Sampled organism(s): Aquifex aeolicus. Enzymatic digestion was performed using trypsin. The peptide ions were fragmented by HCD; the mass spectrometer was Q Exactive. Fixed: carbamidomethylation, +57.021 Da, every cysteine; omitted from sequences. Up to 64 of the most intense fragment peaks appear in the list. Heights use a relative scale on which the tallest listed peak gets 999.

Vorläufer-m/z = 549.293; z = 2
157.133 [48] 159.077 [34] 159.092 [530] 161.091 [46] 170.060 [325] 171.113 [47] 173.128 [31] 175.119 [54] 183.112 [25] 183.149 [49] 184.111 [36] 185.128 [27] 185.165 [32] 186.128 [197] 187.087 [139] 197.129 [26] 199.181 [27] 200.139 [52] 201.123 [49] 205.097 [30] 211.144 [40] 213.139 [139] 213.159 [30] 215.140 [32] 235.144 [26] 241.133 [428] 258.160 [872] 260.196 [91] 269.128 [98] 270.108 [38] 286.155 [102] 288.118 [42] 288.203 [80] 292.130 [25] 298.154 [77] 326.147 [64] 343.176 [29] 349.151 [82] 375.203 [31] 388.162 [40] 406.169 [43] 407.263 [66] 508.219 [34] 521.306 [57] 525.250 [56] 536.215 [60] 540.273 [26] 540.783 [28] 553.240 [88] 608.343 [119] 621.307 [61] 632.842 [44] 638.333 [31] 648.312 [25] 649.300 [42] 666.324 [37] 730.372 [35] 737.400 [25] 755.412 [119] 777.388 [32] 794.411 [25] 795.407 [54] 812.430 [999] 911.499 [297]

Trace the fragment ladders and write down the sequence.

Converting the precursor at m/z 549.293 (2+) to neutral mass gives 1096.571 Da.

Stepping through the y ions from the C-terminus, beginning from water plus a proton (19.018):
y2 260.196: +241.178 = a gap that fits K + L/I (order open)
y3 407.263: +147.067 = F
y4 521.306: +114.043 = N
y5 608.343: +87.037 = S
y6 755.412: +147.069 = F
y7 812.430: +57.018 = G
y8 911.499: +99.069 = V
Last y ion to whole peptide (MH+): 186.08 = W

b series, N-terminal end first, starting from the mass of a proton (1.007):
b2 286.155: +285.148 = a gap that fits E + R, or V + W (order open)
b3 343.176: +57.021 = G

Result: WVGFSNF[241.178], incomplete where a mass is shown.

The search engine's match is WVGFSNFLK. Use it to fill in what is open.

LK accounts for the 241.178 gap (calc. 241.179).
Whole peptide: calculated 1096.571 Da, measured 1096.571.

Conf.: firm
Explained peaks: 159.092 -> Imm-W; 205.097 -> int. GF; 258.160 -> a2; 260.196 -> y2; 286.155 -> b2; 292.130 -> int. GFS; 343.176 -> b3; 349.151 -> int. FSN; 375.203 -> int. NFL; 406.169 -> int. GFSN; 407.263 -> y3; 521.306 -> y4; 540.783 -> parent-NH3^2; 608.343 -> y5; 737.400 -> y6-H2O; 755.412 -> y6; 794.411 -> y7-H2O; 795.407 -> y7-NH3; 812.430 -> y7; 911.499 -> y8